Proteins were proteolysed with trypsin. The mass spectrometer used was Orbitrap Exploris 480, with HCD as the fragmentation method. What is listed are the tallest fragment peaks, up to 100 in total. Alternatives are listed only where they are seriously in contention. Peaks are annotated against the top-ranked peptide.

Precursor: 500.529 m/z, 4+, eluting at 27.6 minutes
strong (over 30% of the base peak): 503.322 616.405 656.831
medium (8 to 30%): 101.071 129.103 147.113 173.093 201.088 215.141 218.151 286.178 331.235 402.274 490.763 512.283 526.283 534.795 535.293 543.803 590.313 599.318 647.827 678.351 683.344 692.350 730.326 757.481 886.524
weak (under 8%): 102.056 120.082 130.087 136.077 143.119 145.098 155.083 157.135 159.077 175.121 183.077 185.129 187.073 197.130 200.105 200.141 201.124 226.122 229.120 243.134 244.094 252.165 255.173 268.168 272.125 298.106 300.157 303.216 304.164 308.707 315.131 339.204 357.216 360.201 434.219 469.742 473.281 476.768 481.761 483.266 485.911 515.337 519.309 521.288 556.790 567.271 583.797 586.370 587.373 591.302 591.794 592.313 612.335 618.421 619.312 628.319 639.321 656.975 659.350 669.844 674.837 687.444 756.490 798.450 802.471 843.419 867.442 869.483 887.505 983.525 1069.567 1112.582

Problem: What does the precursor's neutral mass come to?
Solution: Computed: 1998.087 Da. Method: (m/z − 1.00728) × 4.

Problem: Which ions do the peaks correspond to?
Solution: 147.113 is y1; 218.151 is y2; 331.235 is y3; 402.274 is y4; 503.322 is y5; 252.165 is y5^2; 616.405 is y6; 308.707 is y6^2; 687.444 is y7; 802.471 is y8; 201.088 is b2; 272.125 is b3; 1069.567 is b10; 535.293 is b10^2; 599.318 is b11^2; 656.831 is b12^2; 692.350 is b13^2; 129.103 is y1-18; 130.087 is y1-17; 200.141 is y2-18; 201.124 is y2-17; 183.077 is b2-18; 867.442 is b8-18; 434.219 is b8-18^2; 490.763 is b9-18^2; 526.283 is b10-18^2; 590.313 is b11-18^2; 647.827 is b12-18^2; 683.344 is b13-18^2; 102.056 is a1; 173.093 is a2; 157.135 is int LA-28; 159.077 is int DA-28; 185.129 is int LA; 187.073 is int DA; 197.130 is int IT-18; 200.105 is int AQ; 215.141 is int IT; 243.134 is int EL; 244.094 is int QD; 268.168 is int AIT-18; 286.178 is int AIT; 300.157 is int DAI; 315.131 is int AQD; 357.216 is int AITA; 101.071 is immonium Q

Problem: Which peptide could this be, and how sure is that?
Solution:
* EAAEKRAELAQDAITALAK, confident

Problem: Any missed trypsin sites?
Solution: The chain stayed uncut after K5 and R6, which makes 2.

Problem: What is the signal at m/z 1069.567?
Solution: m/z 1069.567 represents b10, namely the first 10 residues (EAAEKRAELA), charge 1+.

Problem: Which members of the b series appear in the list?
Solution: b2, b3, b10, b11, b12 and b13.